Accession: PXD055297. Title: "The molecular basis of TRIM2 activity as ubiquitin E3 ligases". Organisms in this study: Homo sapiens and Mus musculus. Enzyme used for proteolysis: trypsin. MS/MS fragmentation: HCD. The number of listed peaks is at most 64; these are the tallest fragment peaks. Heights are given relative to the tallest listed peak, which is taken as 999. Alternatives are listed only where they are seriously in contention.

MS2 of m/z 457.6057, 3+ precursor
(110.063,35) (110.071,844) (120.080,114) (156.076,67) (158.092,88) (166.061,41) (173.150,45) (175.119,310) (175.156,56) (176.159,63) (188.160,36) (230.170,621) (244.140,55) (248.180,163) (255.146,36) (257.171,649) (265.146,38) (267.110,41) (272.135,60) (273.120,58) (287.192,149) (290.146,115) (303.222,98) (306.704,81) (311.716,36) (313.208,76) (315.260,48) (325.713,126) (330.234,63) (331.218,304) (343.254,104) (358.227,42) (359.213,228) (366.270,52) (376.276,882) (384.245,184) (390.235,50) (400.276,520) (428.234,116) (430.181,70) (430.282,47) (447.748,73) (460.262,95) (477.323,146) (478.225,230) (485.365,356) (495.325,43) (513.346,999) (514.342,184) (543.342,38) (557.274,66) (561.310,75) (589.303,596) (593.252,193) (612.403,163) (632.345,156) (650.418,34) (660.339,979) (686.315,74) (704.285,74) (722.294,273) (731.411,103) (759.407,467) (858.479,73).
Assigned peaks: 376.276 is y1 +K(+229.16); 257.171 is y2^2 +H; 612.403 is y3 +V; 306.704 is y3^2; 359.213 is b1 +(+229.16)-E; 460.262 is b2 +T; 589.303 is b3 +E; 660.339 is b4 +A; 759.407 is b5 +V; 858.479 is b6 +V; 495.325 is y2-18; 331.218 is a1; 561.310 is a3; 632.345 is a4; 731.411 is a5; 110.071 is Imm-H; 230.170 is intact tag
Ranking:
#1 (+229.16)-ETEAVVHK(+229.16), 99%
Error: -1.3 ppm
Intensity explained: 52%
Backbone bonds with an ion: 7 of 7
From protein: Dynein axonemal assembly factor 5 (Dnaaf5, B9EJR8)
Residues: 825-832
Taxon: Mus musculus
Observed mass: 1369.795 Da
Order not fixed by the main ion series: none